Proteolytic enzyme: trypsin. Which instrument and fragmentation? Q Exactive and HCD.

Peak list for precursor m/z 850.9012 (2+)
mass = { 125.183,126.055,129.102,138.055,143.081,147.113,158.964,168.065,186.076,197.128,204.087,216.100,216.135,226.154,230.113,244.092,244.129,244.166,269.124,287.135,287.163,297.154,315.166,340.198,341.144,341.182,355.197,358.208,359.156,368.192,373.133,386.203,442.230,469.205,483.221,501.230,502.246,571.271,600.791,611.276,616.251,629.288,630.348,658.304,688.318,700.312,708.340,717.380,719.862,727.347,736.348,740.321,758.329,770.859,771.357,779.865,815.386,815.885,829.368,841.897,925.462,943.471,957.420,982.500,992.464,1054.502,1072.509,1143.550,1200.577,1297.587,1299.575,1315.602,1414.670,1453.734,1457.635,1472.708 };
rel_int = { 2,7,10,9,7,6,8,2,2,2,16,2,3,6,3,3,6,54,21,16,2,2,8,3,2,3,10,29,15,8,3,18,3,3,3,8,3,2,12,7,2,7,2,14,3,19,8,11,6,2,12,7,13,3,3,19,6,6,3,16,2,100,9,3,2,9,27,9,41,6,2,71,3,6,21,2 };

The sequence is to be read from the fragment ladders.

For precursor m/z 850.9012 and charge 2+: neutral mass 1699.788 Da.

y-ion series, C-terminus onward, starting at 19.018 (water plus a proton):
y1 147.113: +128.095 = K
y2 244.166: +97.053 = P
y4 502.246: +258.080 = maybe E + E
y5 630.348: +128.102 = K
y6 717.380: +87.032 = S
y8 943.471: +226.091 = possibly E + P (order not shown)
y9 1072.509: +129.038 = E
y10 1143.550: +71.041 = A
y11 1200.577: +57.027 = G
y12 1315.602: +115.025 = D
y13 1414.670: +99.068 = V
From the final y ion to the whole peptide (MH+): 286.13 = a stretch of undetermined residues

The b series is read from the N-terminus and starts from a proton (1.007):
b2 143.081: +142.074 = maybe A + A
b3 230.113: +87.032 = S
b4 287.135: +57.022 = G
b5 386.203: +99.068 = V
b6 501.230: +115.027 = D
b 629.288: +128.058 = possibly Q, or A + G (order not shown)
b 758.329: +129.041 = E
b 1457.635: +699.306 = a stretch of undetermined residues
Step from the final b ion to the whole peptide (MH+ - H2O): 225.15 = possibly K + P (order not shown)

Putting the steps together: <142.074>SGVDGAE<226.091>SK<258.080>PK. This is not a full sequence.

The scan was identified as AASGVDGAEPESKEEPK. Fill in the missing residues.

142.074 Da is AA, whose residues add up to 142.074.
226.091 Da is PE, whose residues add up to 226.095.
258.080 Da is EE, whose residues add up to 258.085.
Its calculated mass is 1699.790 Da, and the precursor gives 1699.788.

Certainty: 99%
Assigned peaks:
129.10	y1-H2O+
143.08	b2+
147.11	y1+
216.10	int. ASG
216.14	int. SK
226.15	y2-H2O+
230.11	b3+
244.09	int. DGA
244.13	int. SGV
244.17	y2+
269.12	b4-H2O+
287.14	b4+
315.17	int. ASGV
355.20	y3-H2O+
358.21	a5+
359.16	int. SGVD
368.19	b5-H2O+
373.13	int. DGAE
386.20	b5+
442.23	int. PESK
483.22	b6-H2O+
501.23	b6+
502.25	y4+
571.27	int. PESKE
600.79	y11++
611.28	b8-H2O+
629.29	b8+
630.35	y5+
658.30	y12++
700.31	int. PESKEE
717.38	y6+
727.35	y14-H2O++
736.35	y14++
740.32	b9-H2O+
758.33	b9+
770.86	y15-H2O++
771.36	y15-NH3++
779.87	y15++
815.39	y16++
815.89	y16++ M+1
841.90	p-H2O++
925.46	y8-H2O+
943.47	y8+
1054.50	y9-H2O+
1072.51	y9+
1143.55	y10+
1200.58	y11+
1297.59	y12-H2O+
1315.60	y12+
1414.67	y13+
1457.64	b15+